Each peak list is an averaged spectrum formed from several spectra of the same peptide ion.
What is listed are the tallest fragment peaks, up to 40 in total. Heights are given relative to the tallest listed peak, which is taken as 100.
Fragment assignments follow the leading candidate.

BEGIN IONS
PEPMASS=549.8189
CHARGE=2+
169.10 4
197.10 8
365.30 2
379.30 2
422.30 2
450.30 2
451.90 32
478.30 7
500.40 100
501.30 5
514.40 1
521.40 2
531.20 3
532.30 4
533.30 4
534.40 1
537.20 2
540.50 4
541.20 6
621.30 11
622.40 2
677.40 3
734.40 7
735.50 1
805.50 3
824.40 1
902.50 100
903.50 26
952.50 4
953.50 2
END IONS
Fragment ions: y9^2+ 500.40, y8 902.50, y8^2+ 451.90, y8 isotope 903.50, y5 621.30, b2 197.10, b5 478.30, y6 734.40, a2 169.10, b9 952.50, y7 805.50, b6-18 531.20, b7 677.40, b4 365.30, y3 422.30, a5 450.30, y5 isotope 622.40, b9 isotope 953.50, y6 isotope 735.50, b8 824.40
Rank 1: VPPAIAQFQK
Confidence: 0.99
Elemental formula: C52H83N13O13
Bonds covered: 8 of 9
Organism: Schizosaccharomyces pombe

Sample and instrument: Sample from Schizosaccharomyces pombe. The peptide ions were fragmented by CID. Fragments were measured at unit resolution, so match them within 0.5 m/z.